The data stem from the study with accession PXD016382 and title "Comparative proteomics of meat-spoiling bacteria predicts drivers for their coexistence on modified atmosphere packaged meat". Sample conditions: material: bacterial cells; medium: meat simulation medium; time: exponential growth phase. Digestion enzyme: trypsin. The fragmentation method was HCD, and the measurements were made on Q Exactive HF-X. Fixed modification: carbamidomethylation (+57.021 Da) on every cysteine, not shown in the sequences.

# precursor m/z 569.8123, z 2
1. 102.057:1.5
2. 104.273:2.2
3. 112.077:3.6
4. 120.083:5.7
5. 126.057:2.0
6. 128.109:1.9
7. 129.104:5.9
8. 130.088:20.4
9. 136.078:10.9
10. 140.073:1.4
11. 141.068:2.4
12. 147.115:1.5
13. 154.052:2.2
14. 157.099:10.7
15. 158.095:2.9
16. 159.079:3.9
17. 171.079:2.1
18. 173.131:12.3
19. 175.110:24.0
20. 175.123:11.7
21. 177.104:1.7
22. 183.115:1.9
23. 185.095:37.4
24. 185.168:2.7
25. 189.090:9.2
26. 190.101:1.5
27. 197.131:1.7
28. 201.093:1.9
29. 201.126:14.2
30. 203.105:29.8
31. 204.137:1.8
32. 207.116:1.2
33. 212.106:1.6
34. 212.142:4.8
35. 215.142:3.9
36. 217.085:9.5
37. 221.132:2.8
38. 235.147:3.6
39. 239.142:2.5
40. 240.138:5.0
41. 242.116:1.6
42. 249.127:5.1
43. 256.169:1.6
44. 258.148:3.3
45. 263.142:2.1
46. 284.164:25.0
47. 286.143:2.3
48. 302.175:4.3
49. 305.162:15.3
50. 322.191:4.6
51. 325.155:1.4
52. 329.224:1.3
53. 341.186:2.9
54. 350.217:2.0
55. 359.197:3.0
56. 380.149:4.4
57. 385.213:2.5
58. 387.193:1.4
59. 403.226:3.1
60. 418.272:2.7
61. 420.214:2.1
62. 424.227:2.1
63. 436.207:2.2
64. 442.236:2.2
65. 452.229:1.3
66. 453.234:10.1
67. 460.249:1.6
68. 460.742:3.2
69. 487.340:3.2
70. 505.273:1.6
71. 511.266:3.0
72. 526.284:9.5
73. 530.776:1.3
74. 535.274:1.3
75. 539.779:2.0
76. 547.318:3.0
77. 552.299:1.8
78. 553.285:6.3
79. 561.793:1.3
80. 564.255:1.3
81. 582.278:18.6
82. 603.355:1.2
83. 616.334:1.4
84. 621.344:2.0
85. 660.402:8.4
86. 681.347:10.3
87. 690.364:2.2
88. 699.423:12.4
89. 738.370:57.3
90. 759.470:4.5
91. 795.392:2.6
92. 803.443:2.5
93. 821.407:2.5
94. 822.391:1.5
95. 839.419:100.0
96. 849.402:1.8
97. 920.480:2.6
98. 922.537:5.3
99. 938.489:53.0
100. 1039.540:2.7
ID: SEYVLEITGK
Conf.: 90%
Mods: none; Molecular formula: C51H83N11O18; Calculated monoisotopic mass: 1137.5918 Da; Error: +16.1 ppm; Intensity explained: 13%; Backbone bonds with an ion: 7 of 9; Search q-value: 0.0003; Protein match: Aspartate--tRNA ligase (aspS, A0AAW8RAH5); Protein positions: 68-77; Protein's organism: Carnobacterium divergens; Precursor neutral mass: 1137.610 Da; Order not fixed by the main ion series: S1-E2, I7-T8
Fragment matches: {"147.115": "y1", "204.137": "y2", "418.272": "y4", "547.318": "y5", "660.402": "y6", "759.470": "y7", "922.537": "y8", "217.085": "b2", "380.149": "b3", "129.104": "y1-H2O", "130.088": "y1-NH3", "322.191": "y6-NH3^2", "189.090": "a2", "102.057": "Imm-E", "136.078": "Imm-Y"}